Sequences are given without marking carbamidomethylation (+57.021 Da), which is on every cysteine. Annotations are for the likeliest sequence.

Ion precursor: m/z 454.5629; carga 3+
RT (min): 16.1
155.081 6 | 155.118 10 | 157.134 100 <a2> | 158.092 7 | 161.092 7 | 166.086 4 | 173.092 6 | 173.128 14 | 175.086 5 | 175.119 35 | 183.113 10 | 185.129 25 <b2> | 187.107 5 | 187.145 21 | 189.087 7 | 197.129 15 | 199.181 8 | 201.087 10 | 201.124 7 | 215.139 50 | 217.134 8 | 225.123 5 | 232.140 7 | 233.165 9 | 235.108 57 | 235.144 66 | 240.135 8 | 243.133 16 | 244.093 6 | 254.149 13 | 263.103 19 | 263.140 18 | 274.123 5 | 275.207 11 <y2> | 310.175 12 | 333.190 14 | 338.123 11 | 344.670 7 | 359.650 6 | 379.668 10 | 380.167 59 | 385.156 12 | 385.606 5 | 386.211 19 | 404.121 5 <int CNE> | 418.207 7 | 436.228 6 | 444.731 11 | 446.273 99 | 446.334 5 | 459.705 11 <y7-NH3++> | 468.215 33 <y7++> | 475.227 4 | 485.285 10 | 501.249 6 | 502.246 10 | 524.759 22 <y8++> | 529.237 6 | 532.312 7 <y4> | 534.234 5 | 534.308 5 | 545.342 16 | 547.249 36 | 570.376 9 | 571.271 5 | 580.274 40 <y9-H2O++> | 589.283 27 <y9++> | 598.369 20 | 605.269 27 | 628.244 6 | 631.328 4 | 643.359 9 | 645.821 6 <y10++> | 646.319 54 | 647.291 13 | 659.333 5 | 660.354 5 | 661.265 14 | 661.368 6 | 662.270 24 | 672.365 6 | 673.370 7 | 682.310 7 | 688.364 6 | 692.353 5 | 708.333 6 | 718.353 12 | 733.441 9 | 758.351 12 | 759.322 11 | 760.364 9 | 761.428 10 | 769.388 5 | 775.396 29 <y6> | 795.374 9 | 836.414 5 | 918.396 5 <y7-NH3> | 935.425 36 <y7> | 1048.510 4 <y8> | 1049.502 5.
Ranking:
1) ALELCNEEQKK | 99%
PTMs: only the fixed ones | Chemical formula: C56H96N16O21S | Mass error: +0.9 ppm | Bond coverage: 7 of 10 | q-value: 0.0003 | Precursor neutral mass: 1360.667 Da

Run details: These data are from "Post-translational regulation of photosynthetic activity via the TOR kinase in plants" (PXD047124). Organism(s): Nicotiana benthamiana. Conditions of this sample: material: leaf; treatment: biotin labelling; time: 2 h; extract: streptavidin enrichment of biotinylated proteins. The protease here was trypsin. Instrument and fragmentation method: Q Exactive, HCD.